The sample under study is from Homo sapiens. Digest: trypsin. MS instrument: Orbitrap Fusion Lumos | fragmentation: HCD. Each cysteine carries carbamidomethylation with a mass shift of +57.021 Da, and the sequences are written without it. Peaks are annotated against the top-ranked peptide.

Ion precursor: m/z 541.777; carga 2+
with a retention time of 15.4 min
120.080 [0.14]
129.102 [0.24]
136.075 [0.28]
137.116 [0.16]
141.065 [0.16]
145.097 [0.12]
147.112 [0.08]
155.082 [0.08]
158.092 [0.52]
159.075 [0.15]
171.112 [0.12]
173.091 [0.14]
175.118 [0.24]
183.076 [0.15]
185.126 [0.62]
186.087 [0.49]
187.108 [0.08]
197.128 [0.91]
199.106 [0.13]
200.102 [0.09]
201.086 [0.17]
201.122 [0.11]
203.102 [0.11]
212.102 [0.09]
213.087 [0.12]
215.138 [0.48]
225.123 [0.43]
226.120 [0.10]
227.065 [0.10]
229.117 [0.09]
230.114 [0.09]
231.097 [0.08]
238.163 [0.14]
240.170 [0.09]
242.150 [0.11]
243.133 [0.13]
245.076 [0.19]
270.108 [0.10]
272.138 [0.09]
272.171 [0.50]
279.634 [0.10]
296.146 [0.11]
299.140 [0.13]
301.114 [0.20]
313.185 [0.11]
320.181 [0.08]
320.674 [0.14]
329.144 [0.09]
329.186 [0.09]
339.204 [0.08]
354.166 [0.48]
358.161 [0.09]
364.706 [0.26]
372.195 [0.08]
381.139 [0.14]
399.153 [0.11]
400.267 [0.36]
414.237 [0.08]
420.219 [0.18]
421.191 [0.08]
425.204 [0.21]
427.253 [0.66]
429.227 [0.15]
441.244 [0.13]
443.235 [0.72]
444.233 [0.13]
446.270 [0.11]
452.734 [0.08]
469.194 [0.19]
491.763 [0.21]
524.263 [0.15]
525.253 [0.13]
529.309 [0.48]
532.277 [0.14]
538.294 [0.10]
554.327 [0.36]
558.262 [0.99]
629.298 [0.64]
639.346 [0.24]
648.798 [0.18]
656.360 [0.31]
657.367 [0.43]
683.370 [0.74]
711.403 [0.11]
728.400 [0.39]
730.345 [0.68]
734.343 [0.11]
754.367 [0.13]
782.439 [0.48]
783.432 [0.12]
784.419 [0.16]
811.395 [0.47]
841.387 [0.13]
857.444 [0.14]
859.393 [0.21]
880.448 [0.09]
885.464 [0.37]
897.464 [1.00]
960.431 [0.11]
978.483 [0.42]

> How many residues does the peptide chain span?
The peptide is 9 residues long.

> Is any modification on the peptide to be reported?
Yes, this peptide has a heavy SILAC label on R9.

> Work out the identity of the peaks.
  185.13 y1
  313.19 y2
  441.24 y3
  554.33 y4
  683.37 y5
  782.44 y6
  897.46 y7
  186.09 b2
  301.11 b3
  158.09 a2

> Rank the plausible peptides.
NADVELQQR[+10.0083]
Assignment confidence: near certain

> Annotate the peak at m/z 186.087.
m/z: 186.087 | Ion: b2 | Description: the first 2 residues (NA), charge 1+

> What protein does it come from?
AP-2 complex subunit alpha-1 (AP2A1, O95782), residues 571 to 579; the same sequence is also encoded elsewhere (other genes: 1).

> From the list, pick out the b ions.
b2 and b3.